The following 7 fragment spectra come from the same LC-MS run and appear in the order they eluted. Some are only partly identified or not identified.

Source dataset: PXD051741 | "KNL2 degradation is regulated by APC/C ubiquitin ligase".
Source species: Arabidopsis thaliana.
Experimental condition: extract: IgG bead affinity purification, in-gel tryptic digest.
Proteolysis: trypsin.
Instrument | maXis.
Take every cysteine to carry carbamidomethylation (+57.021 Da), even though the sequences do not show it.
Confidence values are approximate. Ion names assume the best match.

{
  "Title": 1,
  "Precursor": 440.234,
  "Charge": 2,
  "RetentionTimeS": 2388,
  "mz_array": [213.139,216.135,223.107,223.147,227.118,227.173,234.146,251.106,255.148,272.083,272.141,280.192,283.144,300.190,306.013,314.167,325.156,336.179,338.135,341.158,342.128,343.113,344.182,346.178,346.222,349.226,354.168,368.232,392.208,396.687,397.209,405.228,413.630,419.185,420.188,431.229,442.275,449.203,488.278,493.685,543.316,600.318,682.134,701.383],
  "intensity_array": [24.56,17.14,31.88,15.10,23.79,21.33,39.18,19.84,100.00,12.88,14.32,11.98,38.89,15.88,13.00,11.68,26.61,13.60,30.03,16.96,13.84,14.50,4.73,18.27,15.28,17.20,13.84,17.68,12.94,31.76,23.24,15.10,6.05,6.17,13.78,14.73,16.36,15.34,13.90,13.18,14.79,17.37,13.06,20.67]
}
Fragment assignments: none
Top hit: unidentified

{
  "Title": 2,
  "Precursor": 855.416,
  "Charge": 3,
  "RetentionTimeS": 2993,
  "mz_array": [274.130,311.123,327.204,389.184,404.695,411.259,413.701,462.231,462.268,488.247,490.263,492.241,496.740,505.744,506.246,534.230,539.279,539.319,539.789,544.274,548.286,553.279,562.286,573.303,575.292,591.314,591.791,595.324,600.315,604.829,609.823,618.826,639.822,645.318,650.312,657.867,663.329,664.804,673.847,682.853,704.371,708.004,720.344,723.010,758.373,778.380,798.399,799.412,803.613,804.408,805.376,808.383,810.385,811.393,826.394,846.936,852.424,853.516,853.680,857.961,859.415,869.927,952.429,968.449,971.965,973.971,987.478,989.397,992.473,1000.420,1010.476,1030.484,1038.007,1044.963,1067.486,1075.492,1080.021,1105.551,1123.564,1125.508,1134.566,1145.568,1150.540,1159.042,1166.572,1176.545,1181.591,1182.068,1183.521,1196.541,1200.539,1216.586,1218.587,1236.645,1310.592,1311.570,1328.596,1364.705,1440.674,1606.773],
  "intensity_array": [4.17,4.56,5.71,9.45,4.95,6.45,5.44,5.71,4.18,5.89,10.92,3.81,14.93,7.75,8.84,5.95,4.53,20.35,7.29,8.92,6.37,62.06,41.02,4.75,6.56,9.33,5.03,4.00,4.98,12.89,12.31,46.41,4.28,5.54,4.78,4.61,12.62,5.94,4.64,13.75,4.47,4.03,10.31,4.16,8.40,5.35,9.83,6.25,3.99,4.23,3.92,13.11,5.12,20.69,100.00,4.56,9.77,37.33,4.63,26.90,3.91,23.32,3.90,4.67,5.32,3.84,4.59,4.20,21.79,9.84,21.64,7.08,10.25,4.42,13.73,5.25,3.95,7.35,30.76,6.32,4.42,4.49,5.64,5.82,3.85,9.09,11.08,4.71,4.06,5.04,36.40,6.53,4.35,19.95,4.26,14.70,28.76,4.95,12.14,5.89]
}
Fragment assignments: none
Top hit: no peptide assigned

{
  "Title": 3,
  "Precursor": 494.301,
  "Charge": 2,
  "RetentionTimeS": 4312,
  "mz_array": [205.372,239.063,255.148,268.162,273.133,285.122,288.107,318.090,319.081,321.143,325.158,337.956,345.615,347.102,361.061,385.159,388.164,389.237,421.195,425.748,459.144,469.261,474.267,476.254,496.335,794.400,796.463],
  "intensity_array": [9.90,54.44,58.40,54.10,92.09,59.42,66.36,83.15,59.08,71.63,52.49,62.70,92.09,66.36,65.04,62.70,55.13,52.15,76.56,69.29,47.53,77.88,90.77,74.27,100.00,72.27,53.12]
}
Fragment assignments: none
Top hit: unknown

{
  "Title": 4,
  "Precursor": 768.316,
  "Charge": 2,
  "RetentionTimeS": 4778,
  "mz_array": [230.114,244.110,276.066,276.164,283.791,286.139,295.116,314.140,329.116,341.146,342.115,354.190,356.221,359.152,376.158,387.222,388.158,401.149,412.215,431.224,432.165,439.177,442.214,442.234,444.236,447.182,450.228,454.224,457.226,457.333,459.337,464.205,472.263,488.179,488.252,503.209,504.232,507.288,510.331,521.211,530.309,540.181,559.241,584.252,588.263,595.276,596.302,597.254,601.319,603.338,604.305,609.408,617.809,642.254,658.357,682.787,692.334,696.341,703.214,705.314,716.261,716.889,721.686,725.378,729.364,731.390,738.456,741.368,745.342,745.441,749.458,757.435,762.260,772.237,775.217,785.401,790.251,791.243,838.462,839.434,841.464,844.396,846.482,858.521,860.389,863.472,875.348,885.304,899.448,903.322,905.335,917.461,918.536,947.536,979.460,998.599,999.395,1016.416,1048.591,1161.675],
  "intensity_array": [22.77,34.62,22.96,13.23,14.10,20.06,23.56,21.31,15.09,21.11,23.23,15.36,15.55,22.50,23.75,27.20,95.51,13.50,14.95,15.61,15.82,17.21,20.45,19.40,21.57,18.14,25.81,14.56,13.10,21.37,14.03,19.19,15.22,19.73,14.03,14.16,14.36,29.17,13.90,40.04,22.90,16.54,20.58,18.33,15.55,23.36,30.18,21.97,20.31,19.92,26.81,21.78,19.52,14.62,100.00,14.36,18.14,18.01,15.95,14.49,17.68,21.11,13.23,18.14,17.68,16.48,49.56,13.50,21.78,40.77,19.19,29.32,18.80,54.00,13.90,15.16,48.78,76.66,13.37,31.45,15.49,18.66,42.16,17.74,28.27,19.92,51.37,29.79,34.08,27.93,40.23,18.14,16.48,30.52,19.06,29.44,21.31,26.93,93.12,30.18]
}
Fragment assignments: none
Top hit: no peptide assigned
A peptide near this m/z would explain some peaks: TALTDAASVSLLLTTTEASVLVK [z=3] - b4 387.222, y7 745.441, b10 917.461, y9 947.536, y10 1048.591, y11 1161.675

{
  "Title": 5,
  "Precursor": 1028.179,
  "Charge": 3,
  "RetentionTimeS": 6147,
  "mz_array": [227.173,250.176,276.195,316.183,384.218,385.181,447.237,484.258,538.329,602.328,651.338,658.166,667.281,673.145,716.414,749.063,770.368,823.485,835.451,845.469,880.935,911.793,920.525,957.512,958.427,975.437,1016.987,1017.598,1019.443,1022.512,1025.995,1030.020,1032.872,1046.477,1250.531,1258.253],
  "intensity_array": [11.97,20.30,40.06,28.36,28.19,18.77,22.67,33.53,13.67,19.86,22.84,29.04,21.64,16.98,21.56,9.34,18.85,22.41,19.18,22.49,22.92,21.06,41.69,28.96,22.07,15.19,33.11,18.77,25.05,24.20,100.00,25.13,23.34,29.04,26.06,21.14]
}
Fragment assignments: none
Top hit: no peptide assigned

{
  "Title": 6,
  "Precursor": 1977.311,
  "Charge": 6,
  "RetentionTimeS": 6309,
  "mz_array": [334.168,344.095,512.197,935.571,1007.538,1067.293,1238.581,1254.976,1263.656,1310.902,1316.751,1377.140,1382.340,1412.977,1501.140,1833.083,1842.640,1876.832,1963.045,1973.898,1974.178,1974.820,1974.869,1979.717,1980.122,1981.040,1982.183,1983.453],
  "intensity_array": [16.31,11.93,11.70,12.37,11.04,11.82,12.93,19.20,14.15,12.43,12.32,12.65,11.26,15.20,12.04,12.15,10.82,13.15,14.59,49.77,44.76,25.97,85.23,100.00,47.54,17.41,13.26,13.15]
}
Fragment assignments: none
Top hit: no peptide assigned

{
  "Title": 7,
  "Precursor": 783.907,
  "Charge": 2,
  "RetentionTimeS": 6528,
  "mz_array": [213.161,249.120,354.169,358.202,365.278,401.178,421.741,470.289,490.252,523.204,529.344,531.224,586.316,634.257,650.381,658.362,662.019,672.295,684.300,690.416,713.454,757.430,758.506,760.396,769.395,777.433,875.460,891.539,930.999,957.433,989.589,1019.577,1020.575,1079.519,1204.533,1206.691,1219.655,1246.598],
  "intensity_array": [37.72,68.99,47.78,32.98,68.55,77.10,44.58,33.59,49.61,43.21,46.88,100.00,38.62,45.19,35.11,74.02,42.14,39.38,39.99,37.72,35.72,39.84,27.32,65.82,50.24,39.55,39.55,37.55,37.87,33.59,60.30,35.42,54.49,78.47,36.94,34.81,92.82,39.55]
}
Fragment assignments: none
Top hit: unassigned